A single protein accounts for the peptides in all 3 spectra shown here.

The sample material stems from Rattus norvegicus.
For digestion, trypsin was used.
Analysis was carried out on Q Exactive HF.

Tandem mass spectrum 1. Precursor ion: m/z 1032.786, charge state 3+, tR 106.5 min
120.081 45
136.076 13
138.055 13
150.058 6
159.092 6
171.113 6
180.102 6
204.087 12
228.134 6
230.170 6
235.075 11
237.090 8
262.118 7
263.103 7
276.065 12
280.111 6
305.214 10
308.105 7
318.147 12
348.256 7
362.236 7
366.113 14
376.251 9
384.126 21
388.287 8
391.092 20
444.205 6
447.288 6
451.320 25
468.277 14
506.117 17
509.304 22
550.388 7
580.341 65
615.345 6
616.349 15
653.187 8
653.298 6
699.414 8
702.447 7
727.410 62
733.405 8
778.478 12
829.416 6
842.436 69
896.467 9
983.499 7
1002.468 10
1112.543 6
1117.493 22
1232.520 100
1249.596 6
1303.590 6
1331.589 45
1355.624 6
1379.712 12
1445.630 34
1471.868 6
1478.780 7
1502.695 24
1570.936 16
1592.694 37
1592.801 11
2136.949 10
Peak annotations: y(1) +M at 150.058; y(2) +S at 237.090; y(3) +M(+15.99) at 384.126; y(6) +VGL at 653.298; b(1) +(+304.21)-G at 362.236; b(2) +F at 509.304; b(3) +A at 580.341; b(4) +F at 727.410; b(5) +D at 842.436; b(6) +C(+57.02) at 1002.468; b(7) +D at 1117.493; b(8) +D at 1232.520; b(9) +V at 1331.589; b(10) +N at 1445.630; b(11) +F at 1592.694; b(16) at 2136.949; y(3)-H2O at 366.113; a(4) at 699.414; a(9) at 1303.590; internal GL at 171.113; internal NL at 228.134; internal M(+15.99)S at 235.075; internal NF at 262.118; internal FD at 263.103; internal DC(+57.02) at 276.065; internal C(+57.02)F-CO at 280.111; internal C(+57.02)F at 308.105; internal GLM(+15.99) at 318.147; internal DC(+57.02)D at 391.092; internal DC(+57.02)DD at 506.117; immonium F at 120.081; intact tag at 305.214
First choice: (+304.21)-GFAFDC(+57.02)DDVNFTTDNLC(+57.02)FVGLM(+15.99)SM
ID confidence: 0.98

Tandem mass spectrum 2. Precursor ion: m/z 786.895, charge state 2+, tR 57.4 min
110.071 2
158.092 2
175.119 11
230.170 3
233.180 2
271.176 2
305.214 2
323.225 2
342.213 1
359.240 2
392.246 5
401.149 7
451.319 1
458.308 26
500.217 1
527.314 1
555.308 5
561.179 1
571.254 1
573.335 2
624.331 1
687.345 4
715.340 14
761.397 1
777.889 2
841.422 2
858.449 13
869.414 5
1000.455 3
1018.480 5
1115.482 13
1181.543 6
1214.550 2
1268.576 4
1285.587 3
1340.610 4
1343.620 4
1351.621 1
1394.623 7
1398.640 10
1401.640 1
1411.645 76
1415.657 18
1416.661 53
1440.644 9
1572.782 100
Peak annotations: y(1) +R at 175.119; y(3) +AL at 359.240; y(4) +V at 458.308; y(5) +D at 573.335; y(7) +GM at 761.397; y(8) +P at 858.449; y(9) +C(+57.02) at 1018.480; y(10) +Y at 1181.543; b(1) +(+304.21)-S at 392.246; b(2) +Y at 555.308; b(3) +C(+57.02) at 715.340; b(5) +PG at 869.414; b(6) +M at 1000.455; b(7) +D at 1115.482; b(8) +V at 1214.550; b(9) +A at 1285.587; y(1)-NH3 at 158.092; y(2)-NH3 at 271.176; y(3)-NH3 at 342.213; y(8)-NH3 at 841.422; a(2) at 527.314; a(3) at 687.345; precursor-H2O++ at 777.889; precursor at 1572.782; internal PGMD at 401.149; internal PGMDV at 500.217; internal PGMDVA at 571.254; intact tag at 305.214
First choice: (+304.21)-SYC(+57.02)PGMDVALR
ID confidence: 0.99

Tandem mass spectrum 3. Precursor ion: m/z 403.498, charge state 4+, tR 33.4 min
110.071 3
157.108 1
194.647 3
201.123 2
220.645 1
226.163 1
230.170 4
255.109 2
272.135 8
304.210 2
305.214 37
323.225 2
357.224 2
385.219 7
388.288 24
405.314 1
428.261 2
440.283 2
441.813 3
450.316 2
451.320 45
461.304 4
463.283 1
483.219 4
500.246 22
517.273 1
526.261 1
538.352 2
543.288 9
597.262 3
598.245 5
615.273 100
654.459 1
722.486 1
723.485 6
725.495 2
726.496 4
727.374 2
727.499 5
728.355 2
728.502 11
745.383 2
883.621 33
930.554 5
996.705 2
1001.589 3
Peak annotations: y(1) +K(+304.21) at 451.320; y(1)++ at 226.163; y(2) +K(+304.21) at 883.621; y(3) +L at 996.705; b(2) +RD at 272.135; b(3) +L at 385.219; b(4) +D at 500.246; b(5) +D at 615.273; b(6) +L at 728.355; b(2)-NH3 at 255.109; b(4)-NH3 at 483.219; b(5)-H2O at 597.262; b(5)-NH3 at 598.245; a(3) at 357.224; intact tag at 305.214
First choice: RDLDDLK(+304.21)K(+304.21)
ID confidence: 0.99

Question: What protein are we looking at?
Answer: Sodium/potassium-transporting ATPase subunit alpha-3 (Atp1a3, P06687).

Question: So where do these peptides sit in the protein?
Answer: RDLDDLKK (20-27), GFAFDCDDVNFTTDNLCFVGLMSM (558-581), SYCPGMDVALR (959-969).

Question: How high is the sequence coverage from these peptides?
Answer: The covered part amounts to 43 of 1013 residues (4%).